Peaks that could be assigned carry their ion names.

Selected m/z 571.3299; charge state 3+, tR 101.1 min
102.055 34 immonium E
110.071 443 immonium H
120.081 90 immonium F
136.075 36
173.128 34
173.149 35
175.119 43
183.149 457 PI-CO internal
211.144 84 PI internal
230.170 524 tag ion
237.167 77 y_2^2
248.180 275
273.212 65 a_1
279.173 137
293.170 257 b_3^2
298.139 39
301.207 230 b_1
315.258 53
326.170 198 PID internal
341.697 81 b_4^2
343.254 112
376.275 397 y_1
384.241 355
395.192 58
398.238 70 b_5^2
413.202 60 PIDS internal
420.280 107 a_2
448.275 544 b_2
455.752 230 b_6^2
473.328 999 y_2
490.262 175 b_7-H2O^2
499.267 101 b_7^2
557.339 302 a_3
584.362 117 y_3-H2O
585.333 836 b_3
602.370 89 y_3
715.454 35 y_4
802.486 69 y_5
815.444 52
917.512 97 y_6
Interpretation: [TMT6plex]-AFHPIDSLEPK[TMT6plex] [confident]
Modifications: a TMT 6/10/11-plex tag on the N-terminus and a TMT 6/10/11-plex tag on K11 | Elemental formula: C74[13C]8H128N16[15N]2O21 | Calculated monoisotopic mass: 1710.9711 Da | Bonds covered: 10 of 10 | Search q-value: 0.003 | Species: Mus musculus | Precursor neutral mass: 1710.968 Da | Order taken from the database: none

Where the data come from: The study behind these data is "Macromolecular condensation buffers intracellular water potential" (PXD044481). The sample is from Mus musculus. The protein sample was treated with trypsin for digestion. Fragmentation was carried out by HCD, with Q Exactive as the instrument.